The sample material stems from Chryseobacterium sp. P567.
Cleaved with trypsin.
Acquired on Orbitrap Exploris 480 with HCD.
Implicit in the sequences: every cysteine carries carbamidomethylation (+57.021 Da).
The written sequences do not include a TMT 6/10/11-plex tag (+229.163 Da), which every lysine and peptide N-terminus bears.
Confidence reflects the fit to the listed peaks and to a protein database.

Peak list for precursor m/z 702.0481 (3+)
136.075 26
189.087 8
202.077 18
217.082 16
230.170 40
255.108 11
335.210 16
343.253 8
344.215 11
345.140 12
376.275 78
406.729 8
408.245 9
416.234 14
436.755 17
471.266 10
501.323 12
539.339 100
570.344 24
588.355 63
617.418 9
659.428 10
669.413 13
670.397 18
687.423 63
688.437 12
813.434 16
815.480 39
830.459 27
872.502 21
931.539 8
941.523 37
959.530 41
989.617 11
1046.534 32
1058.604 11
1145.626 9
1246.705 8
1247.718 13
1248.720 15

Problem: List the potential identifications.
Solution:
* LSASVQGSVSEQYYK [99%]

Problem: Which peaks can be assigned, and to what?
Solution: {"y2": 539.339, "y1": 376.275, "b5": 687.423, "b4": 588.355, "b8": 959.530, "cleaved tag": 230.170, "b6": 815.480, "b8-H2O": 941.523, "y6": 1046.534, "y4": 830.459, "imm(Y)": 136.075, "b4-H2O": 570.344, "b7": 872.502, "y4-NH3": 813.434, "SE internal": 217.082, "b5-H2O": 669.413, "b3": 501.323, "SEQ internal": 345.140, "b9": 1058.604, "a5": 659.428, "b10": 1145.626, "SE-CO internal": 189.087, "a8": 931.539, "b1": 343.253}

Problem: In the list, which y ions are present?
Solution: y1, y2, y4 and y6.